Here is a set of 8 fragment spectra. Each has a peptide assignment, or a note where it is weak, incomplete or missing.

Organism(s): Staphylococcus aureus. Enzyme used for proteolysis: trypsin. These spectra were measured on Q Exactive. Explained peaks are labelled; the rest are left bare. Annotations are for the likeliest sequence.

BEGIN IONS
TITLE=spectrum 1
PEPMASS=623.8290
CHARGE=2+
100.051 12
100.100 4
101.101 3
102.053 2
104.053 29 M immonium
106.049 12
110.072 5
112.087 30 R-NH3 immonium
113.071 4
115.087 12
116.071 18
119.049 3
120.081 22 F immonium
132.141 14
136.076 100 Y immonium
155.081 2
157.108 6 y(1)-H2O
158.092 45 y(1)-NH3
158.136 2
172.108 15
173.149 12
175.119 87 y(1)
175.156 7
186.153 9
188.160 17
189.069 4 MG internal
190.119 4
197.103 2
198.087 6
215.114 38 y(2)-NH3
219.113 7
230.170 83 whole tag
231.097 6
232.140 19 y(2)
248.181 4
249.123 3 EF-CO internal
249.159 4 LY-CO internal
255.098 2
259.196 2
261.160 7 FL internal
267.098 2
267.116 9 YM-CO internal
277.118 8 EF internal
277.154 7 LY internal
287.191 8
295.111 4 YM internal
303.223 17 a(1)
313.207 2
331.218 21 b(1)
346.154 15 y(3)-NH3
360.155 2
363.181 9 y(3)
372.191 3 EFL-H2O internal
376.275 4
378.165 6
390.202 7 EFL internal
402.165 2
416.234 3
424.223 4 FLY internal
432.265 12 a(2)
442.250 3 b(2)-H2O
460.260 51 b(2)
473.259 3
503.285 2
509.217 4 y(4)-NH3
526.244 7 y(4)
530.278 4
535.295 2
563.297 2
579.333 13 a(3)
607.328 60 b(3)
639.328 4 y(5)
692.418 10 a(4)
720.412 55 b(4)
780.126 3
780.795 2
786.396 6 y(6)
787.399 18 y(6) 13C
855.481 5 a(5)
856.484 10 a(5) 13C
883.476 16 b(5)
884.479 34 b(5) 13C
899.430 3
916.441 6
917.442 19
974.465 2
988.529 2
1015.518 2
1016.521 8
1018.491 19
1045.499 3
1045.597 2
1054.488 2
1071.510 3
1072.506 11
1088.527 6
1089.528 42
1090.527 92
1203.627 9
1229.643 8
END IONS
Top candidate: [TMT6plex]-TEFLYMGR via the M+1 peak
Confidence: 99%

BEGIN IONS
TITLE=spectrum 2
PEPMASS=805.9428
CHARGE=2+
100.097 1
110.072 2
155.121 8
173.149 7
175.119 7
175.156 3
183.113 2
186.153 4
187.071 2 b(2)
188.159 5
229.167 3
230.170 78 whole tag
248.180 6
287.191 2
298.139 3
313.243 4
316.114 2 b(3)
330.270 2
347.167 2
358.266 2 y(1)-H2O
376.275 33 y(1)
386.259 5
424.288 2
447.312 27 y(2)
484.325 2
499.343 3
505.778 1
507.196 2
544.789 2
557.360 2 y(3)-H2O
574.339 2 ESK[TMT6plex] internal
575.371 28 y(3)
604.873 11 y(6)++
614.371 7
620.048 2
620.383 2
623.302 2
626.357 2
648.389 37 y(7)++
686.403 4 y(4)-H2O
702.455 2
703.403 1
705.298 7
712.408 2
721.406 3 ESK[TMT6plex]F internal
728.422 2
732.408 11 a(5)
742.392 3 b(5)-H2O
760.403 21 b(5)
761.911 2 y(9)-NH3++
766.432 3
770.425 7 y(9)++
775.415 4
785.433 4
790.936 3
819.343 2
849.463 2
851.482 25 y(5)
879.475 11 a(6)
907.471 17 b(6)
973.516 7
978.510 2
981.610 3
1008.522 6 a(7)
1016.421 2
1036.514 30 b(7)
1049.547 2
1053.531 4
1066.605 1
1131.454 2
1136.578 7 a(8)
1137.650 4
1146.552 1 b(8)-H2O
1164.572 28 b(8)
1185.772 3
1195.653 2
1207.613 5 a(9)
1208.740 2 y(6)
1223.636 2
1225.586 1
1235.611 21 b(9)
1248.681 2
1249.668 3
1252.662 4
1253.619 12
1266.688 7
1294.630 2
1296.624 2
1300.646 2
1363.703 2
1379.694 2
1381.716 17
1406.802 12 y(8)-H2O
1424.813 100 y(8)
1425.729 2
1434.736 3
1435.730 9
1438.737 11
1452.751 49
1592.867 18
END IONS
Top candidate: ADESK[TMT6plex]FEQAK[TMT6plex]
Confidence: 99%

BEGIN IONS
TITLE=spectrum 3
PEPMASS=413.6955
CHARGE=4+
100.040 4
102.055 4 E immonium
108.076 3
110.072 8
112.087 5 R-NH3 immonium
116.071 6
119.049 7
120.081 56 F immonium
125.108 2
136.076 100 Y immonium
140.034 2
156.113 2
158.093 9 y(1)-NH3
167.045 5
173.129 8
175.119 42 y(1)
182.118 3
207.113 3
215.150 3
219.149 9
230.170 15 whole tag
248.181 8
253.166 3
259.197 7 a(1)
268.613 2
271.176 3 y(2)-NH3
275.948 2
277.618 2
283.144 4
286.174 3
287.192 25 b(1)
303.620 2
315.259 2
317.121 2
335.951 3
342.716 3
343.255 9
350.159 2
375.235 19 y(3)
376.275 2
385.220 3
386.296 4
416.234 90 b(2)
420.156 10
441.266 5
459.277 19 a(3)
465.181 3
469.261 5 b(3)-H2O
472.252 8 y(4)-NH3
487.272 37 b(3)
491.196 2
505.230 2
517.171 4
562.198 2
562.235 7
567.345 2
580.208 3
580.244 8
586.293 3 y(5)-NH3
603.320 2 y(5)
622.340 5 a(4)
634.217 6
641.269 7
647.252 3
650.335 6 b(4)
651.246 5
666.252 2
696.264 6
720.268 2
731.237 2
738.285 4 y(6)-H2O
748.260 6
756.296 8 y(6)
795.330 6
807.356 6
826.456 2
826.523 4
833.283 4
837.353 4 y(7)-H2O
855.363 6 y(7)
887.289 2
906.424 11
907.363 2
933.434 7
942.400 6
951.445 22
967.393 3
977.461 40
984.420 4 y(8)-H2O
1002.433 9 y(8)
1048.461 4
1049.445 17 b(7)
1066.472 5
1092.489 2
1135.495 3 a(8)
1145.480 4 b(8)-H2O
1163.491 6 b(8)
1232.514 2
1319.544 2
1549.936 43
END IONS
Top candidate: [TMT6plex]-GEAYFVDNNSLR and a calcium ion in place of two protons (+37.947 Da), position not fixed by the fragments
Confidence: 90%

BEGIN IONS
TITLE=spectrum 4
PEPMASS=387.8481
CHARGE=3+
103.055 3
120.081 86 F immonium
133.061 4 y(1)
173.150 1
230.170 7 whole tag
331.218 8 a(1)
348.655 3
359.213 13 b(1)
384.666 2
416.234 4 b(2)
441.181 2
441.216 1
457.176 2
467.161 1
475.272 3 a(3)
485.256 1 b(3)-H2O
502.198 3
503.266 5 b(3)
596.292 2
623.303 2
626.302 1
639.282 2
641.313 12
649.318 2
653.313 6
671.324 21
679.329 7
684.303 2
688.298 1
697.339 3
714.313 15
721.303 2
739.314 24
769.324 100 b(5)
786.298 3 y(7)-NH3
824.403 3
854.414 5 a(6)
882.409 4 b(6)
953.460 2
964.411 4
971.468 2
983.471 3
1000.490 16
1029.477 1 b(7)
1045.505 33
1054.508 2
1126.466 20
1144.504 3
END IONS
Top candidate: [TMT6plex]-EGSIDLFN plus a calcium ion in place of two protons (+37.947 Da), site not determined
Confidence: 90%

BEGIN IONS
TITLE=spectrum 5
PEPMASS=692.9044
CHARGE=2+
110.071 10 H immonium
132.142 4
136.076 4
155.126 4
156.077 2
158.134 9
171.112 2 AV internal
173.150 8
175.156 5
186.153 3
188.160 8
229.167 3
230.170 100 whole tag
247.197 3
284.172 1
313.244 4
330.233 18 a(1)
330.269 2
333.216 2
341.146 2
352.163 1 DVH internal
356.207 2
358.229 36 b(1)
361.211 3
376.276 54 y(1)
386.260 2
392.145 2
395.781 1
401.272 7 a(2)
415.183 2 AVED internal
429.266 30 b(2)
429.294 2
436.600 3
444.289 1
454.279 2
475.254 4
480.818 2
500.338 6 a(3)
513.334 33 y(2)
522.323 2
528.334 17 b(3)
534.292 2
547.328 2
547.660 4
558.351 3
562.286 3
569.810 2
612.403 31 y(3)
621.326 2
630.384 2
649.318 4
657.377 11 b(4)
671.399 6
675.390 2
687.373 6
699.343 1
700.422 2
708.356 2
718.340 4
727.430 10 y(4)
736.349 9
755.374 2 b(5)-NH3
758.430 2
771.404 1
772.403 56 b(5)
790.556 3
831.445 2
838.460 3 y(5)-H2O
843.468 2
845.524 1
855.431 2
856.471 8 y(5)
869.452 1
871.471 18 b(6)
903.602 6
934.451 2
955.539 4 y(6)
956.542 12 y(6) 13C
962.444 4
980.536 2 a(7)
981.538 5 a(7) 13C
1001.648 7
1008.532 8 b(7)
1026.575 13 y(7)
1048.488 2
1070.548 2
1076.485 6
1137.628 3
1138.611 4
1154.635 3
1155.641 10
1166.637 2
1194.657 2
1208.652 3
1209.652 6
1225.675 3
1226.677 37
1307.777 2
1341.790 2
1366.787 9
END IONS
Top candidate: [TMT6plex]-QAVEDVHK[TMT6plex] via the M+1 peak
Confidence: 99%

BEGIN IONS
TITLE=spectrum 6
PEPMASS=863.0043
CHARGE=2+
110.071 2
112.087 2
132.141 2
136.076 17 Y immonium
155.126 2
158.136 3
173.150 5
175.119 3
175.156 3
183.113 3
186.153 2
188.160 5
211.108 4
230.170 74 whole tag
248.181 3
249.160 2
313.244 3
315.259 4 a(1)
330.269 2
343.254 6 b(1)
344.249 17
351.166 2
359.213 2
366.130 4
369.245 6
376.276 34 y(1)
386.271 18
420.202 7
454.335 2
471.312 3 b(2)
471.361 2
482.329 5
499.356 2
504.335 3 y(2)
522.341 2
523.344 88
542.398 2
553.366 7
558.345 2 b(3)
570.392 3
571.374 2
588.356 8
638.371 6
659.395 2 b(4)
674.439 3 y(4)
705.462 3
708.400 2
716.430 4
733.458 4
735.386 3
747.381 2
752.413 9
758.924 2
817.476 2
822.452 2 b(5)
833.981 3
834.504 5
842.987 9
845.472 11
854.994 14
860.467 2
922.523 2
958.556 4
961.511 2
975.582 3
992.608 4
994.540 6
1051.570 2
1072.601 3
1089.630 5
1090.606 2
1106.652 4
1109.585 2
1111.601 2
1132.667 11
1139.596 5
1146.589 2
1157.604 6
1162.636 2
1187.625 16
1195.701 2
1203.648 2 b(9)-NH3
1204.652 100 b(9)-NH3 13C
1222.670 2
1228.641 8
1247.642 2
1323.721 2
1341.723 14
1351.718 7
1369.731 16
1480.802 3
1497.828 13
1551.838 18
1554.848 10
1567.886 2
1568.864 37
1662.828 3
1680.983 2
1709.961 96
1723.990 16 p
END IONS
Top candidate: [TMT6plex]-LQSTYVEGLQK[TMT6plex] via the M+1 peak
Confidence: 65%
Alternatives: anything else (confidence 35%)

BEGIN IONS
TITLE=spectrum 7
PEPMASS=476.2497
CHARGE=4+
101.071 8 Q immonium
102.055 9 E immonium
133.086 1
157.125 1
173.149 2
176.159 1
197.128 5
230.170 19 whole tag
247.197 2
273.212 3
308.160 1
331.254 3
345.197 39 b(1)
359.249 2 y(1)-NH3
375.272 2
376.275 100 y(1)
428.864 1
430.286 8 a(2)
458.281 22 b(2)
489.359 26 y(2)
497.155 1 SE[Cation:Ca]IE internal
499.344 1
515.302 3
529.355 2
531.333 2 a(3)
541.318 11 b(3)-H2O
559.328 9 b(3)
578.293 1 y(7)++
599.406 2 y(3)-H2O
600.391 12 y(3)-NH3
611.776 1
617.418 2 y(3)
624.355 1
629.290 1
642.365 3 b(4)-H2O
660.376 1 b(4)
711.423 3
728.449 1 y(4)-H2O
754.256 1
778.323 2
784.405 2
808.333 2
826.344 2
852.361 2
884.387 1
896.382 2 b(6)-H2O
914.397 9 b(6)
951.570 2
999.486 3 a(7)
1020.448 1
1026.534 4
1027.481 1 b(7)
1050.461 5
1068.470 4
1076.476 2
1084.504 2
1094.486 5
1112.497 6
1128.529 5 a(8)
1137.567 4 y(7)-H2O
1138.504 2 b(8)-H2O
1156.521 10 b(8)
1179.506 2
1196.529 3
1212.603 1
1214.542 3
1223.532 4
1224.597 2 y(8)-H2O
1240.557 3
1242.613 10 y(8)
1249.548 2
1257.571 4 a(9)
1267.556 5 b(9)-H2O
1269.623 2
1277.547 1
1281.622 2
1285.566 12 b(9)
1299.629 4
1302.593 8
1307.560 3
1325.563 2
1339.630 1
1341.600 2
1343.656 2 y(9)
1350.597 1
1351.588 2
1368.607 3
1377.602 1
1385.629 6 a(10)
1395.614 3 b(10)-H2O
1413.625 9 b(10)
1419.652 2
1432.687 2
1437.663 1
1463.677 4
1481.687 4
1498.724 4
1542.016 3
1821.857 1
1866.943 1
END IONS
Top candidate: [TMT6plex]-DLTTSEIEEQIK[TMT6plex] and a calcium ion in place of two protons (+37.947 Da), position not fixed by the fragments
Confidence: 90%

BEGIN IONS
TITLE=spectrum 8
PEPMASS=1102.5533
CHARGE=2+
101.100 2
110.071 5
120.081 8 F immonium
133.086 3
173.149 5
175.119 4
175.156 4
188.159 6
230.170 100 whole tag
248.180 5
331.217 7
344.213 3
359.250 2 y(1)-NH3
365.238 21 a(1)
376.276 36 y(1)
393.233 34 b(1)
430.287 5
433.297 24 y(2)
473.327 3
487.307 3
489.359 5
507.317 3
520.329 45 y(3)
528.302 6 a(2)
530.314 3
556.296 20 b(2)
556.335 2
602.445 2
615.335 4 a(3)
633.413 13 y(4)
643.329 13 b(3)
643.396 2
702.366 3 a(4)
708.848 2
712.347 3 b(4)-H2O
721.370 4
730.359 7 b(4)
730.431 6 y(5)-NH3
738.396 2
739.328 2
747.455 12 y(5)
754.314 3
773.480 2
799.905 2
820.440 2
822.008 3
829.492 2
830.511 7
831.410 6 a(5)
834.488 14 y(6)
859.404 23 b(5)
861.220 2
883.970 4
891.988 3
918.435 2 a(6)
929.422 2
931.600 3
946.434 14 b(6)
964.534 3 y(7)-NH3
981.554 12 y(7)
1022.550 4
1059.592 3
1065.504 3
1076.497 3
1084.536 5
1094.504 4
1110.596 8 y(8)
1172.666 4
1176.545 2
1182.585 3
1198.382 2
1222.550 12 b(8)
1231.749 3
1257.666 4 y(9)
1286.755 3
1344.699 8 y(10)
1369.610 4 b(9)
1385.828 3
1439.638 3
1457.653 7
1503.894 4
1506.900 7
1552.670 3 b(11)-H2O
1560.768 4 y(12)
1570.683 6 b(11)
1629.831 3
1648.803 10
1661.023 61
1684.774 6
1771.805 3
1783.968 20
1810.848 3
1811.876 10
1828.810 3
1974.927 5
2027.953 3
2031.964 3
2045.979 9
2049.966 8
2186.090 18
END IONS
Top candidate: [TMT6plex]-YYSSESFEFSNISGK[TMT6plex] via the M+1 peak
Confidence: 99%